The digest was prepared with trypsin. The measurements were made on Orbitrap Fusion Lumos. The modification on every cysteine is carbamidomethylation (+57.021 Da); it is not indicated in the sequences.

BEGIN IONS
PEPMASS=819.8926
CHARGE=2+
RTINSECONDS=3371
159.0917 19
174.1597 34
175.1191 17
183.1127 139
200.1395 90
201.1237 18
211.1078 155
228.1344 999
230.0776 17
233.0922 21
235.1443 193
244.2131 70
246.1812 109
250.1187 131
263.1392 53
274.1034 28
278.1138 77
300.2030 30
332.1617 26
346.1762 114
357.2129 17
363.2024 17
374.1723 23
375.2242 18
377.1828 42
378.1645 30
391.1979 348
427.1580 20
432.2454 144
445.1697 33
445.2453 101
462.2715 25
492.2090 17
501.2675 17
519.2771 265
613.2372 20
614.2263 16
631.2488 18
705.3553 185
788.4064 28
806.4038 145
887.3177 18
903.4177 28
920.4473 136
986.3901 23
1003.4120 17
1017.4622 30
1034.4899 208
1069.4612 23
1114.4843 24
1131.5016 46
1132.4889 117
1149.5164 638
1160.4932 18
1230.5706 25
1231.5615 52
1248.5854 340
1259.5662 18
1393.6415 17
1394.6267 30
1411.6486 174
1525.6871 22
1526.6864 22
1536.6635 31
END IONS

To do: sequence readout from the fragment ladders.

Precursor: m/z 819.8926; charge: 2+; neutral mass: 1637.771 Da.

Reading from the C-terminal end, the y series starts at water plus a proton (19.018):
y2 246.1812: +227.1634 = possibly K + V (order not shown)
y3 375.2242: +129.0430 = E
y4 432.2454: +57.0212 = G
y5 519.2771: +87.0317 = S
y6 705.3553: +186.0782 = W
y7 806.4038: +101.0485 = T
y8 920.4473: +114.0435 = N
y9 1034.4899: +114.0426 = N
y10 1149.5164: +115.0265 = D
y11 1248.5854: +99.0690 = V
y12 1411.6486: +163.0632 = Y
y13 1525.6871: +114.0385 = N
The gap from the last y ion to the whole peptide (MH+) is 113.09, which corresponds to L/I

b series, N-terminal residue first, counted from a proton (1.007):
b2 228.1344: +227.1271 = possibly A + R, or L/I + N, or Q + V (order not shown)
b3 391.1979: +163.0635 = Y

Result: LNYVDNNTWSGE(227.1634 Da), incomplete where a mass is shown. L = Leu or Ile.

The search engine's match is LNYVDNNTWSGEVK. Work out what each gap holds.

227.1634: VK, 227.163 by calculation
Peptide mass: 1637.769 Da (calculated).

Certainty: almost certain, 99%
Peak annotations:
m/z 159.0917: Imm-W
m/z 200.1395: a2
m/z 211.1078: b2-NH3
m/z 228.1344: b2
m/z 230.0776: int. DN
m/z 235.1443: int. YV-CO
m/z 246.1812: y2
m/z 250.1187: int. NY-CO
m/z 263.1392: int. YV
m/z 274.1034: int. SGE
m/z 278.1138: int. NY
m/z 357.2129: y3-H2O
m/z 363.2024: a3
m/z 374.1723: b3-NH3
m/z 375.2242: y3
m/z 377.1828: int. NYV
m/z 378.1645: int. YVD
m/z 391.1979: b3
m/z 432.2454: y4
m/z 445.1697: int. DNNT
m/z 492.2090: int. NYVD
m/z 501.2675: y5-H2O
m/z 519.2771: y5
m/z 705.3553: y6
m/z 806.4038: y7
m/z 903.4177: y8-NH3
m/z 920.4473: y8
m/z 1017.4622: y9-NH3
m/z 1034.4899: y9
m/z 1131.5016: y10-H2O
m/z 1132.4889: y10-NH3
m/z 1149.5164: y10
m/z 1230.5706: y11-H2O
m/z 1231.5615: y11-NH3
m/z 1248.5854: y11
m/z 1393.6415: y12-H2O
m/z 1394.6267: y12-NH3
m/z 1411.6486: y12
m/z 1525.6871: y13
m/z 1526.6864: y13 13C